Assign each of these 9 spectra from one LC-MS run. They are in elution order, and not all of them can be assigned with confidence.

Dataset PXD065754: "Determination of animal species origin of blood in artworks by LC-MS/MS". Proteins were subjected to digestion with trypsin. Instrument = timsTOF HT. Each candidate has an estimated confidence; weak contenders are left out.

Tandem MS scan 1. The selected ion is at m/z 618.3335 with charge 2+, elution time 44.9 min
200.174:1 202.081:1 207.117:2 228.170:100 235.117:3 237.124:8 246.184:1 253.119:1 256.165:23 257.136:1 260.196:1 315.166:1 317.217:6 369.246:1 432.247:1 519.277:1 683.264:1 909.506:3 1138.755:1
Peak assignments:
m/z 260.196: y2 +LK
m/z 317.217: y3 +G
m/z 432.247: y4 +D
m/z 519.277: y5 +S
m/z 256.165: b2 +K(fo)V
m/z 369.246: b3 +L
m/z 228.170: a2
m/z 202.081: internal NS
m/z 315.166: internal LNS
Possible identities:
#1 K(fo)VLNSFSDGLK, 0.50
#2 (fo)-KVLNSFSDGLK, 0.40
The doubt is over which residue is modified.
Neutral mass: 1234.652 Da

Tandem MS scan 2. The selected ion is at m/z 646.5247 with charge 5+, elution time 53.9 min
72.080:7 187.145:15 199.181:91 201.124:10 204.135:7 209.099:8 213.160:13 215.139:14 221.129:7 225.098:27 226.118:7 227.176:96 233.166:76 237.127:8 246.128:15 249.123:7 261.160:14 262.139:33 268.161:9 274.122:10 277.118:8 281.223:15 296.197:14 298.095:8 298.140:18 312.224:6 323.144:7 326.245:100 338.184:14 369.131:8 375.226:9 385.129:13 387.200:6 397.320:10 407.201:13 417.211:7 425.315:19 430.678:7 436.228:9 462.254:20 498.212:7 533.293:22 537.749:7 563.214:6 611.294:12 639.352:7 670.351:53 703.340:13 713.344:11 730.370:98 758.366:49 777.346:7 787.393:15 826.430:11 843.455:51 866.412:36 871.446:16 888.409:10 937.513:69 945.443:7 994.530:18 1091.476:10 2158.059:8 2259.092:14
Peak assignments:
m/z 262.139: y2 +DK
m/z 375.226: y3 +L
m/z 462.254: y4 +S
m/z 533.293: y5 +A
m/z 670.351: y6 +H
m/z 937.513: y9 +PAV
m/z 2158.059: y19
m/z 2259.092: y20 +T
m/z 261.160: b2 +FL
m/z 323.144: b5++ +SHC(cam)
m/z 758.366: b6 +L
m/z 871.446: b7 +L
m/z 436.228: b7++
m/z 233.166: a2
m/z 730.370: a6
m/z 843.455: a7
m/z 298.140: internal PAE
m/z 326.245: internal LLV
m/z 338.184: internal LSH
m/z 369.131: internal AC(cam)H
m/z 385.129: internal SHC(cam)
m/z 417.211: internal FTPA
m/z 498.212: internal LSHC(cam)
m/z 563.214: internal AC(cam)HH(cam)
m/z 72.080: imm. V
Possible identities:
#1 FLSHC(cam)LLVTLAC(cam)HH(cam)PAEFTPAVHASLDK, 0.15
#2 FLSHC(cam)LLVTLAC(cam)H(cam)HPAEFTPAVHASLDK, 0.15
#3 FLSHC(cam)LLVTLAC(cam)HHPAE(cam)FTPAVHASLDK, 0.05
The doubt is over which residue is modified.
Neutral mass: 3227.587 Da

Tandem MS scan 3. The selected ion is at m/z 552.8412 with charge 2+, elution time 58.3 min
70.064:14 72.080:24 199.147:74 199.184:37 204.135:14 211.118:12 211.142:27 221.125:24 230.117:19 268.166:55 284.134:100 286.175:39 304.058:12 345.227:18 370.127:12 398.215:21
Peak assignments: none made
Possible identities: no confident match
Neutral mass: 1103.668 Da

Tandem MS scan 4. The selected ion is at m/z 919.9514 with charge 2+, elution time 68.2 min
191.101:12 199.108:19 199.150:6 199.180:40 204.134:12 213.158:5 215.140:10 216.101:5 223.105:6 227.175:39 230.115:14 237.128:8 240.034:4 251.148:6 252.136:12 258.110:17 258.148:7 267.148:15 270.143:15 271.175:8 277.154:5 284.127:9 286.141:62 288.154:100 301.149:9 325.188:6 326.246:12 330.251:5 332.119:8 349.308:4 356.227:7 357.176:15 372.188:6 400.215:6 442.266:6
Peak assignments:
m/z 191.101: y2 +TA
m/z 288.154: y3 +P
m/z 286.141: b3 +VAD
m/z 357.176: b4 +A
m/z 270.143: y3-H2O
m/z 258.148: a3
m/z 199.108: internal PT
m/z 215.140: internal LT
m/z 230.115: internal TQ
m/z 258.110: internal ADA
m/z 301.149: internal TQA
Possible identities:
#1 VADALTQAVAHMDDLPTA, 0.50
Neutral mass: 1837.888 Da

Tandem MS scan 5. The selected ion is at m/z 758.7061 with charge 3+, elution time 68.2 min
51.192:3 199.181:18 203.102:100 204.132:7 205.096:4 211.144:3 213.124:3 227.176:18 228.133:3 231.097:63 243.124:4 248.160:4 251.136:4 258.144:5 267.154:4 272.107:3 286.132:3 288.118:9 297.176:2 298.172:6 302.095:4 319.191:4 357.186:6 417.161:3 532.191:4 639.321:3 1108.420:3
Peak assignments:
m/z 248.160: y2 +TK
m/z 231.097: b2 +TE
m/z 288.118: b3 +G
m/z 417.161: b4 +E
m/z 532.191: b5 +D
m/z 203.102: a2
m/z 199.181: internal LL-CO
m/z 227.176: internal LL
m/z 228.133: internal VQ
m/z 302.095: internal GED
Possible identities:
#1 TEGEDPSLLGLMQGYVQHATK, 0.90
Mods: none | Precursor mass error: -1.5 ppm | Organism: Felis catus | Neutral mass: 2273.096 Da

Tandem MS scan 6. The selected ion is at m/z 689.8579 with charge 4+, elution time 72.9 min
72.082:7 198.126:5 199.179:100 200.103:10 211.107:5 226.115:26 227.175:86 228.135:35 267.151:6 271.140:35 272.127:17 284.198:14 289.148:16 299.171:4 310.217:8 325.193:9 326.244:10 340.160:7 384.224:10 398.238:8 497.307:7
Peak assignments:
m/z 289.148: y3 +QAA
m/z 227.175: b2 +LL
m/z 284.198: b3 +G
m/z 398.238: b4 +N
m/z 497.307: b5 +V
m/z 271.140: y3-H2O
m/z 272.127: y3-NH3
m/z 199.179: a2
m/z 200.103: internal QA
m/z 228.135: internal QV
m/z 299.171: internal VQA
m/z 340.160: internal NPQ
m/z 384.224: internal LGNV
m/z 72.082: imm. V
Possible identities:
#1 LLGNVLVC(cam)VLAHHFGHDFNPQVQAA, 0.60
Neutral mass: 2755.402 Da

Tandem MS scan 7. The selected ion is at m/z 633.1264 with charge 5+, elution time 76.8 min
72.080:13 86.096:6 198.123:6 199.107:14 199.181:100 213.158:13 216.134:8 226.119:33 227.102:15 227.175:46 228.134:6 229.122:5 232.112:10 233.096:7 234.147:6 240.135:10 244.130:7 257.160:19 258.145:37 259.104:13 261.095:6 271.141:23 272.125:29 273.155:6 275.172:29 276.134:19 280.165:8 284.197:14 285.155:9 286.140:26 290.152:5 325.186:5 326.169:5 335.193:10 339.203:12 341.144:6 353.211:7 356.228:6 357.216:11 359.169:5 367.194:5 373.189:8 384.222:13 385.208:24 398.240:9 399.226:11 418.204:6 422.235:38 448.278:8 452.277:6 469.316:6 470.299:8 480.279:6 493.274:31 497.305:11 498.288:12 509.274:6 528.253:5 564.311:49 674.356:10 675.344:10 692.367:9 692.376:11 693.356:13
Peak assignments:
m/z 275.172: y2 +QK
m/z 422.235: y3 +F
m/z 493.274: y4 +A
m/z 564.311: y5 +A
m/z 693.356: y6 +Q(deam)
m/z 509.274: y9++ +PQV
m/z 227.175: b2 +LL
m/z 284.197: b3 +G
m/z 398.240: b4 +N
m/z 497.305: b5 +V
m/z 257.160: y2-H2O
m/z 258.145: y2-NH3
m/z 480.279: b5-NH3
m/z 199.181: a2
m/z 469.316: a5
m/z 198.123: internal PQ-CO
m/z 213.158: internal VL
m/z 226.119: internal PQ
m/z 228.134: internal QV
m/z 271.141: internal GNV
m/z 272.125: internal Q(deam)AA
m/z 276.134: internal FQ
m/z 285.155: internal LGN
m/z 290.152: internal AAF
m/z 325.186: internal PQV
m/z 359.169: internal FNP
m/z 373.189: internal LVC(cam)
m/z 384.222: internal LGNV
m/z 72.080: imm. V
m/z 86.096: imm. L/I
Possible identities:
#1 LLGNVLVC(cam)VLAHHFGHDFNPQVQ(deam)AAFQK isolated at M+1, 0.25
#2 LLGN(deam)VLVC(cam)VLAHHFGHDFNPQVQAAFQK isolated at M+1, 0.15
#3 LLGNVLVC(cam)VLAHHFGHDFN(deam)PQVQ(deam)AAFQK, 0.15
#4 LLGNVLVC(cam)VLAHHFGHDFN(deam)PQ(deam)VQAAFQK, 0.10
Neutral mass: 3160.596 Da (M+1 peak)

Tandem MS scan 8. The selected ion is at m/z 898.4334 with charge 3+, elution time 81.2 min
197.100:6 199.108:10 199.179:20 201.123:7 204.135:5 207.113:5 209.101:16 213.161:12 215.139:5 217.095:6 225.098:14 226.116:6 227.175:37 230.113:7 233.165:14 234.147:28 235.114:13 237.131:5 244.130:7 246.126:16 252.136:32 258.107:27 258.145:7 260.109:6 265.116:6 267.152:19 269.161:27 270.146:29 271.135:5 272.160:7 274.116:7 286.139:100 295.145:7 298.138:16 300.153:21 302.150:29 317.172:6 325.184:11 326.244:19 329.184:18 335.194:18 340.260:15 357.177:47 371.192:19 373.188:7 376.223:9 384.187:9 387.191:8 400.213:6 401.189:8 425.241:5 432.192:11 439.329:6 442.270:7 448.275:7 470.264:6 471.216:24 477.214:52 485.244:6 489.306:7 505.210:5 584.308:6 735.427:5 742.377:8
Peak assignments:
m/z 269.161: y2 +LH
m/z 384.187: y3 +D
m/z 471.216: y4 +S
m/z 584.308: y5 +L
m/z 742.377: y7 +SA
m/z 286.139: b3 +VAD
m/z 357.177: b4 +A
m/z 470.264: b5 +L
m/z 258.145: a3
m/z 329.184: a4
m/z 252.136: internal PTA-H2O
m/z 258.107: internal ADA
m/z 270.146: internal PTA
m/z 272.160: internal SAL
m/z 300.153: internal DAL
m/z 371.192: internal ADAL
Possible identities:
#1 VADALTQAVAHMDDLPTAMSALSDLH, 0.90
Mods: none | Precursor mass error: -2.0 ppm | Neutral mass: 2692.278 Da

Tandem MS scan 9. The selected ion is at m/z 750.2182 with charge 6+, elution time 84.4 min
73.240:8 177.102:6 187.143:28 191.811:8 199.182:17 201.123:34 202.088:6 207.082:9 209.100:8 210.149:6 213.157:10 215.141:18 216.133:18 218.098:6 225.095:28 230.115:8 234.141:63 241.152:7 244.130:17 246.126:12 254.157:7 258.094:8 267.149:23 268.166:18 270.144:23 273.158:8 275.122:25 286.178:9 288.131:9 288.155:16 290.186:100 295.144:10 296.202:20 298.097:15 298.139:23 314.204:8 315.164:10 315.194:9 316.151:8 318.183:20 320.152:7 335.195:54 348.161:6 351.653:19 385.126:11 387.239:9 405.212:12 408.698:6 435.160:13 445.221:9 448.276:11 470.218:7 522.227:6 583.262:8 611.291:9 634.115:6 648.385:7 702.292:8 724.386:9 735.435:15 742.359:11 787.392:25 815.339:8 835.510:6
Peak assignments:
m/z 234.141: y2 +SK
m/z 335.195: y3 +T
m/z 448.276: y4 +L
m/z 648.385: y6 +TV
m/z 735.435: y7 +S
m/z 318.183: b2 +(cam)-FL
m/z 405.212: b3 +S
m/z 702.292: b5 +HC(cam)
m/z 351.653: b5++
m/z 216.133: y2-H2O
m/z 177.102: a1
m/z 290.186: a2
m/z 268.166: internal PAV
m/z 270.144: internal TPA
m/z 286.178: internal TLA
m/z 288.155: internal VST
m/z 298.139: internal PAE
m/z 314.204: internal LVT
m/z 316.151: internal SLD
m/z 385.126: internal SHC(cam)
Possible identities:
#1 (cam)-FLSHC(cam)LLVTLAC(cam)HHPAEFTPAVHASLDKFFSAVSTVLTSK, 0.40
Neutral mass: 4495.266 Da